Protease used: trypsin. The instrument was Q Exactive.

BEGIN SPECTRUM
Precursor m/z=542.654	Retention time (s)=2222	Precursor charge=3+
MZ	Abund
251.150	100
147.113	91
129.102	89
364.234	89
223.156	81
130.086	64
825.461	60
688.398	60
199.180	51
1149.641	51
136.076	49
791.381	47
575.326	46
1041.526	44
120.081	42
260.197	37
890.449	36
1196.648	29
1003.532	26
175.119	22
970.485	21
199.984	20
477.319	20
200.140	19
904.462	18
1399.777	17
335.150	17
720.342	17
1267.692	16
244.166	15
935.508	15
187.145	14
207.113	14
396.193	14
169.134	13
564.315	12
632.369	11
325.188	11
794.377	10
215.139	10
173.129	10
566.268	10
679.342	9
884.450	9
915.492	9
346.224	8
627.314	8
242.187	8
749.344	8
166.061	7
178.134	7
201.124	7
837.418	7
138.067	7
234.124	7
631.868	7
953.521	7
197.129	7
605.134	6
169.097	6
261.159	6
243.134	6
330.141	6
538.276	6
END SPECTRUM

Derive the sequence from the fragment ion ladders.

For precursor m/z 542.654 and charge 3+: neutral mass 1624.940 Da.

y series read C-terminus first; origin at water plus a proton (19.018):
y1 147.113: +128.095 = K
y2 260.197: +113.084 = L/I
y? 688.398: +428.201 = a gap, not read here
y? 825.461: +137.063 = H
y? 953.521: +128.060 = Q
y? 1149.641: +196.120 = a gap (could be P + V, in either order)
y? 1399.777: +250.136 = a gap (could be H + L/I, in either order)
MH+ - last y ion: 226.17 = perhaps L/I + L/I

In the b series, reading runs from the N-terminus and begins at a proton (1.007):
b? 364.234: +363.227 = a gap, not read here
b? 477.319: +113.085 = L/I
b? 1196.648: +719.329 = a gap, not read here
b? 1267.692: +71.044 = A
Remainder from the last b ion to MH+ minus water: 340.24 = a gap, not read here

Across the two ladders, b 364.234 to the complement of y 1399.777: 137.06 = H
Across the two ladders, b 1196.648 to the complement of y 688.398: 258.09 = perhaps E + E
Across the two ladders, b 1267.692 to the complement of y 260.197: 99.07 = V

Sequence with mass gaps: {226.17}HL{196.120}QH{258.09}AVLK. Mass does not tell L from I, so L stands for either.

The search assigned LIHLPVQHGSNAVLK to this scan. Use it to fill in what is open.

LI accounts for the 226.17 gap (calc. 226.168).
PV accounts for the 196.120 gap (calc. 196.121).
GSN accounts for the 258.09 gap (calc. 258.096).
Whole peptide: calculated 1624.941 Da, measured 1624.940.

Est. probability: 0.99
Marked peaks:
129.10 y1-18
130.09 y1-17
147.11 y1
169.13 PV-28 internal
197.13 PV internal
199.18 a2
223.16 IH-28 internal
242.19 y2-18
251.15 IH internal
260.20 y2
325.19 PVQ internal
330.14 GSNA internal
346.22 b3-18
364.23 b3
477.32 b4
575.33 y11^2
631.87 y12^2
688.40 y7
825.46 y8
935.51 y9-18
953.52 y9
1149.64 y11
1196.65 b11
1267.69 b12
1399.78 y13